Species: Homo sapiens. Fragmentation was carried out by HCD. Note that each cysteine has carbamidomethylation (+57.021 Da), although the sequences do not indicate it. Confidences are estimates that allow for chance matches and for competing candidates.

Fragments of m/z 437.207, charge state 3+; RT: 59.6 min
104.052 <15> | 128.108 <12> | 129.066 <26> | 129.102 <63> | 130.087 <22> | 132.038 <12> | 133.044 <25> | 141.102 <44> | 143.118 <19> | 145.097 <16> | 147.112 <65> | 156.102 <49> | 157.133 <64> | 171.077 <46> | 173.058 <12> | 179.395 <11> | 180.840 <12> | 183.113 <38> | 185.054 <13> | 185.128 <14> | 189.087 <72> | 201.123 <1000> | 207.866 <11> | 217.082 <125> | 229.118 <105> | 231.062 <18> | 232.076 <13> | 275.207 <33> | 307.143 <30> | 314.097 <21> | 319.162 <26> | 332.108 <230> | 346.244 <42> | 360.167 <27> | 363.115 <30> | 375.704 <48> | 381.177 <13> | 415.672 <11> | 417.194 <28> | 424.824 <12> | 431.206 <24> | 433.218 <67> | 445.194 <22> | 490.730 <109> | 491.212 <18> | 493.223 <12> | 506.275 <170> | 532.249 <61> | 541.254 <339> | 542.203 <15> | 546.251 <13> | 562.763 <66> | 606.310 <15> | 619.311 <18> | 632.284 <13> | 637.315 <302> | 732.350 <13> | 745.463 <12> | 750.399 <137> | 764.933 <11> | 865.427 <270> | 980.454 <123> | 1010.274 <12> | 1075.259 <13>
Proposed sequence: DITDDIMCAKK
Confidence: very strong
Chemical formula: C53H92N14O20S2
Intensity explained: 84%
Bonds covered: 9 of 10
From protein: Alpha-lactalbumin (LALBA, P00709)
Protein's organism: Homo sapiens
Measured neutral mass: 1308.599 Da
Residues the ladder does not order: D1-I2
Ion assignments: M immonium = 104.052 | y1-H2O = 129.102 | y1-NH3 = 130.087 | C(cam) immonium = 133.044 | y1 = 147.112 | TD-CO internal = 189.087 | a2 = 201.123 | TD internal = 217.082 | b2 = 229.118 | DD internal = 231.062 | CA internal = 232.076 | y2 = 275.207 | TDD-H2O internal = 314.097 | y5^2 = 319.162 | TDD internal = 332.108 | y3 = 346.244 | CAK internal = 360.167 | MCA internal = 363.115 | y6^2 = 375.704 | p-H2O^3 = 431.206 | y7^2 = 433.218 | b4 = 445.194 | y8^2 = 490.730 | MCAK internal = 491.212 | y4 = 506.275 | y9-H2O^2 = 532.249 | y9^2 = 541.254 | b5-H2O = 542.203 | y5 = 637.315 | y6 = 750.399 | y7 = 865.427 | y8 = 980.454